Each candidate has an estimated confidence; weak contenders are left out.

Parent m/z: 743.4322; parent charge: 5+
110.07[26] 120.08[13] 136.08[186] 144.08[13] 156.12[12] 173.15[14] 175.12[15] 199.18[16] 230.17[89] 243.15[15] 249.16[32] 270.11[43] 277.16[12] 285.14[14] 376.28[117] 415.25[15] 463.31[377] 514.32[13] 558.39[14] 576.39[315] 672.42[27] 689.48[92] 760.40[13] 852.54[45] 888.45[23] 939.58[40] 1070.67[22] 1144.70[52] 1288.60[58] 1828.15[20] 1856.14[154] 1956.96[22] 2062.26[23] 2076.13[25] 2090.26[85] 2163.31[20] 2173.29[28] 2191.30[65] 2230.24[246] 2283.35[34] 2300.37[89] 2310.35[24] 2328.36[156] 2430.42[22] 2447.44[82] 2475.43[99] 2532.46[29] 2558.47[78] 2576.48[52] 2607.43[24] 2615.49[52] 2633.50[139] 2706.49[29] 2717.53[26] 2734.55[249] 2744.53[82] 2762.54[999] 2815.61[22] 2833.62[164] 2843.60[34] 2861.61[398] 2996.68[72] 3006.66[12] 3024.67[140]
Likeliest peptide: (tmt)-GQVLC(cam)K(tmt)PGSIK(tmt)PHTHFTGEVYILSK(tmt) (confidence 99%)
Chemical formula: C159[13C]16H282N38[15N]4O43S
Theoretical neutral mass: 3712.1310 Da
Precursor mass error: -1.7 ppm
Explained intensity: 86%
Cleavages seen: 16 of 24
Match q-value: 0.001
Measured neutral mass: 3712.125 Da
Peak assignments:
376.28: y1
463.31: y2
576.39: y3
689.48: y4
852.54: y5
415.25: b2
514.32: b3
1144.70: b6
1856.14: b11
2090.26: b13
2191.30: b14
2328.36: b15
2475.43: b16
2576.48: b17
2633.50: b18
2762.54: b19
2861.61: b20
3024.67: b21
558.39: y3-H2O
2173.29: b14-H2O
2310.35: b15-H2O
2558.47: b17-H2O
2615.49: b18-H2O
2744.53: b19-H2O
2843.60: b20-H2O
3006.66: b21-H2O
1828.15: a11
2062.26: a13
2163.31: a14
2300.37: a15
2447.44: a16
2734.55: a19
2833.62: a20
2996.68: a21
249.16: internal YI-CO
277.16: internal YI
285.14: internal HF
110.07: immonium H
120.08: immonium F
136.08: immonium Y
230.17: intact tag

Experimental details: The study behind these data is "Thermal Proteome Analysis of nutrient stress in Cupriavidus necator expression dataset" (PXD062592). The biological material was derived from Cupriavidus necator H16. The sample: strain: H16; material: cells. Proteins were cut into peptides with trypsin. Instrument of acquisition: Q Exactive. Processing: isotope clusters collapsed and converted to charge 1; other peaks left as measured.